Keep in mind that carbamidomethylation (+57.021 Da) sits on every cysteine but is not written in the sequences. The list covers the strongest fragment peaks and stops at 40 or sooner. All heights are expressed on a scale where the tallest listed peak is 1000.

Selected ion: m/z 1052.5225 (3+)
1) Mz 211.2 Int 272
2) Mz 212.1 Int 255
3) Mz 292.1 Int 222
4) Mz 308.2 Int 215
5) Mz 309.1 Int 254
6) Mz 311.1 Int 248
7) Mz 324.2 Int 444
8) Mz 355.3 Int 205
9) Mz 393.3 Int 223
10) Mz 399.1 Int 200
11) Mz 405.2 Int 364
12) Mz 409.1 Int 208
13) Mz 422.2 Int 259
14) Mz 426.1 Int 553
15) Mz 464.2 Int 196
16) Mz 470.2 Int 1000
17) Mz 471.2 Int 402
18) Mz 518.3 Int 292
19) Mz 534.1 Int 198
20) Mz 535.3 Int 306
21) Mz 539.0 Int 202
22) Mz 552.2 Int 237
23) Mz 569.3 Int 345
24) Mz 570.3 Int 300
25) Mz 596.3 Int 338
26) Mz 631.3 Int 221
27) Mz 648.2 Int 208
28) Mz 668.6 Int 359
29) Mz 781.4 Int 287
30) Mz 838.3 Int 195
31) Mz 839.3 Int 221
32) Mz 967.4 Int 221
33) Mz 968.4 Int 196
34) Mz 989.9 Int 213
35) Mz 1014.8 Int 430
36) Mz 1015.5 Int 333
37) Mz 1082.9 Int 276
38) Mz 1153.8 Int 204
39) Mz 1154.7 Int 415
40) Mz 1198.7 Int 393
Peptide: NPPLLILDEATSALDLESEHYIQEAMDK
Match confidence: 0.90
Not ruled out: nothing close
Mods: none; Elemental formula: C138H219N33O49S; Matched intensity: 29%; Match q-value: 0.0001; Taxon: Bacillus subtilis; Observed mass: 3154.546 Da; Residues whose order the peaks leave open: I6-A10, S12-L16, E17-E24, M26-K28
Peaks accounted for:
292.1: b(3)-NH3
309.1: b(3)
393.3: y(3)
405.2: b(4)-NH3
422.2: b(4)
464.2: y(4)
518.3: b(5)-NH3
535.3: b(5)
539.0: b(10) 2+
631.3: y(16) 3+ or b(6)-NH3
839.3: b(16) 2+
989.9: y(17) 2+
1014.8: y(27) 3+

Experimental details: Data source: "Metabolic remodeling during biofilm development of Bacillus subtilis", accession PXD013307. Sampled organism(s): Bacillus subtilis subsp. subtilis NCIB 3610 = ATCC 6051 = DSM 10. Sample details: strain: NCIB 3610; material: pellicle biofilm cells; time: 32 h. Digestion of the proteins employed trypsin. The spectra were recorded with HCD fragmentation. Fragments were measured at unit resolution, so match them within 0.5 m/z.